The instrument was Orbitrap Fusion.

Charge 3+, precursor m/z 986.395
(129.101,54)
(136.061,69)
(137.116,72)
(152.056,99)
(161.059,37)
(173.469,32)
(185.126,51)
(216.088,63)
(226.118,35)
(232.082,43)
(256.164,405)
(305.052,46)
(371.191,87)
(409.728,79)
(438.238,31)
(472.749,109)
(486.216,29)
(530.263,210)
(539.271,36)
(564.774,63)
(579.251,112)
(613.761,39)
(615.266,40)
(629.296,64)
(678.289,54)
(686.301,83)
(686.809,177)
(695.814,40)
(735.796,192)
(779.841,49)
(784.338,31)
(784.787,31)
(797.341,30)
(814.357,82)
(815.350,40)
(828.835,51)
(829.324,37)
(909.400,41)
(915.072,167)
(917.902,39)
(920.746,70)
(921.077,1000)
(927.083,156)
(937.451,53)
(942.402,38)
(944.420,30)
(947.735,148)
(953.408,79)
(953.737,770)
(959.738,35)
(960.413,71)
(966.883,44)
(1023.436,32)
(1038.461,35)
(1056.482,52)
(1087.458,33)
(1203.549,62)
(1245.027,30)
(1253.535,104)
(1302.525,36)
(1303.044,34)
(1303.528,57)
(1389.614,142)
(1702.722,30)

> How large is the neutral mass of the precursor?
Mass (neutral) 2956.163 Da, computed as (m/z − 1.00728) × 3.

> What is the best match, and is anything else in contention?
R(+10)GAASQAR(+10)GS(ph)DS(ph)EDGEFEIQAEDDAR(+10) [0.90]; alternatively R(+10)GAAS(ph)QAR(+10)GSDS(ph)EDGEFEIQAEDDAR(+10) [0.05]

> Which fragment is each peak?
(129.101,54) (?)
(136.061,69) (?)
(137.116,72) (?)
(152.056,99) (?)
(161.059,37) (?)
(173.469,32) (?)
(185.126,51) (y1)
(216.088,63) (?)
(226.118,35) (?)
(232.082,43) (?)
(256.164,405) (y2)
(305.052,46) (?)
(371.191,87) (y3)
(409.728,79) (b8(2+))
(438.238,31) (b9(2+))
(472.749,109) (b10-H3PO4(2+))
(486.216,29) (y4)
(530.263,210) (b11-H3PO4(2+))
(539.271,36) (?)
(564.774,63) (?)
(579.251,112) (b11(2+))
(613.761,39) (b12-H3PO4(2+))
(615.266,40) (y5)
(629.296,64) (?)
(678.289,54) (b13-H3PO4(2+))
(686.301,83) (y6)
(686.809,177) (?)
(695.814,40) (?)
(735.796,192) (b14-H3PO4(2+))
(779.841,49) (?)
(784.338,31) (?)
(784.787,31) (b14(2+))
(797.341,30) (?)
(814.357,82) (y7)
(815.350,40) (y7 M+1)
(828.835,51) (b16-H3PO4(2+))
(829.324,37) (b16-H3PO4(2+) M+1)
(909.400,41) (?)
(915.072,167) (?)
(917.902,39) (?)
(920.746,70) (?)
(921.077,1000) (?)
(927.083,156) (?)
(937.451,53) (?)
(942.402,38) (?)
(944.420,30) (?)
(947.735,148) (?)
(953.408,79) (?)
(953.737,770) (parent-H3PO4(3+))
(959.738,35) (?)
(960.413,71) (?)
(966.883,44) (b18-H3PO4(2+))
(1023.436,32) (b19-H3PO4(2+))
(1038.461,35) (y9-H2O)
(1056.482,52) (y9)
(1087.458,33) (b20-H3PO4(2+))
(1203.549,62) (y10)
(1245.027,30) (?)
(1253.535,104) (?)
(1302.525,36) (b24-H3PO4(2+))
(1303.044,34) (b24-H3PO4(2+) M+1)
(1303.528,57) (b24-H3PO4(2+) M+2)
(1389.614,142) (y12)
(1702.722,30) (?)

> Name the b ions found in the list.
b8, b9, b11 and b14.